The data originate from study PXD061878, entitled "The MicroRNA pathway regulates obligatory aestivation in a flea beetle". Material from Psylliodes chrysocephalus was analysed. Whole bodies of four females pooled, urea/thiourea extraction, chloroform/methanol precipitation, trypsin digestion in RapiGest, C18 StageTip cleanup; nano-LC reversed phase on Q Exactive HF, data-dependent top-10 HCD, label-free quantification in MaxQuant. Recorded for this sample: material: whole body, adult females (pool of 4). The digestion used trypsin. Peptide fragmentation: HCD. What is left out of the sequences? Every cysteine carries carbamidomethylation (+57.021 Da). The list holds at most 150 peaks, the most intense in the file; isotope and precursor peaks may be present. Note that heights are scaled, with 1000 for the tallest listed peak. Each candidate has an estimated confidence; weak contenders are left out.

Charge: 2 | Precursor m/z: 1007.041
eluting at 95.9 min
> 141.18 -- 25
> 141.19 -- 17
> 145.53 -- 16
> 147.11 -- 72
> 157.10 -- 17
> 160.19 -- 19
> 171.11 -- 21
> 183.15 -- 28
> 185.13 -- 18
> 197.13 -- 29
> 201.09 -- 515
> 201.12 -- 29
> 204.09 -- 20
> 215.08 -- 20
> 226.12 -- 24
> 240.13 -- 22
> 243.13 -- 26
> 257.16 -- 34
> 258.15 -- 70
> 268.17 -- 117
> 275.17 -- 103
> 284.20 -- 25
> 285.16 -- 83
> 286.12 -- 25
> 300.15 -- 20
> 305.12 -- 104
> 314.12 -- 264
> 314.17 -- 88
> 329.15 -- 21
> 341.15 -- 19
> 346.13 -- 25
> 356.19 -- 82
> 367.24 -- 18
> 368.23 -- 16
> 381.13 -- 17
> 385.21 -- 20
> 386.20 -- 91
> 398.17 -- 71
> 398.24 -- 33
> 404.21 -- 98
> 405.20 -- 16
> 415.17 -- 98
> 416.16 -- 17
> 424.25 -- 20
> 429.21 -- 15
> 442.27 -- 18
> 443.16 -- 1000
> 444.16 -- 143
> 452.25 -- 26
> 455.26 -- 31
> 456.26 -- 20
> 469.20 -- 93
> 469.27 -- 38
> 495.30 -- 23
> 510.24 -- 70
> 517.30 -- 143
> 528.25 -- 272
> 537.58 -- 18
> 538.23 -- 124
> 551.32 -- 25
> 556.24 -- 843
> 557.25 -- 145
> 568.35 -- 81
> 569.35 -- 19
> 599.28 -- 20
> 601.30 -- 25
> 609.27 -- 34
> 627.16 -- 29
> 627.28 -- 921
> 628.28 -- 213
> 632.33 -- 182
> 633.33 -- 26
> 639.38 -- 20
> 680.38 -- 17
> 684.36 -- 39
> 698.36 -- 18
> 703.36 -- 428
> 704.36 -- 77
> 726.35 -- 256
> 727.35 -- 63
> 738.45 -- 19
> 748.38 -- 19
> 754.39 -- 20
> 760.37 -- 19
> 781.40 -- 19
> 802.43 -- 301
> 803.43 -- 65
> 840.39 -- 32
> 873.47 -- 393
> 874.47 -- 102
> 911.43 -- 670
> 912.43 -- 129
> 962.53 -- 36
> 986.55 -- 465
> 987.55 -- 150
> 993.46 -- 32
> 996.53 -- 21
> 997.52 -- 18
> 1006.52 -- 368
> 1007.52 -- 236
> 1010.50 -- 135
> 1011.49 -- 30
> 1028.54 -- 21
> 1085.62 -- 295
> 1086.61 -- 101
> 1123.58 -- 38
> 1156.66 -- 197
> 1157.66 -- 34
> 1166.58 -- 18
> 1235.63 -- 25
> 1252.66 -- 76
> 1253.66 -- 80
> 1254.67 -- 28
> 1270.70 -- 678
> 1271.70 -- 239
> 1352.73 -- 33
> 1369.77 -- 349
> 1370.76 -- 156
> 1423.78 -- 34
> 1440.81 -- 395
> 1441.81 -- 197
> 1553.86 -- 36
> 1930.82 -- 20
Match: QMAEIAVNAVLAVADLEQK 99%
Modified residues: none
Bond coverage: 14 of 18
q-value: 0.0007
Taxon: Psylliodes chrysocephalus
Measured neutral mass: 2012.067 Da
Stretches of unproven order: Q1-I5
Assigned peaks:
- y1+, 147.11
- int. AV, 171.11
- int. IA, 185.13
- int. AE, 201.09
- int. EI, 243.13
- y2-H2O+, 257.16
- y2-NH3+, 258.15
- y2+, 275.17
- int. IAV, 284.20
- int. AVN, 285.16
- int. ADL, 300.15
- b3-NH3+, 314.12
- int. AEI, 314.17
- int. AVNA, 356.19
- int. AEIA, 385.21
- y3-H2O+, 386.20
- int. IAVN, 398.24
- y3+, 404.21
- b4-NH3+, 443.16
- b4-NH3+ M+1, 444.16
- y4+, 517.30
- b5-NH3+, 556.24
- b5-NH3+ M+1, 557.25
- b6-NH3+, 627.28
- b6-NH3+ M+1, 628.28
- y5+, 632.33
- y5+ M+1, 633.33
- y6+, 703.36
- y6+ M+1, 704.36
- b7-NH3+, 726.35
- b7-NH3+ M+1, 727.35
- y7+, 802.43
- y7+ M+1, 803.43
- b8-NH3+, 840.39
- y8+, 873.47
- y8+ M+1, 874.47
- b9-NH3+, 911.43
- b9-NH3+ M+1, 912.43
- y9+, 986.55
- y9+ M+1, 987.55
- b10-NH3+, 1010.50
- y10+, 1085.62
- y10+ M+1, 1086.61
- b11-NH3+, 1123.58
- y11+, 1156.66
- y11+ M+1, 1157.66
- y12+, 1270.70
- y12+ M+1, 1271.70
- y13+, 1369.77
- y14-NH3+, 1423.78
- y14+, 1440.81
- y14+ M+1, 1441.81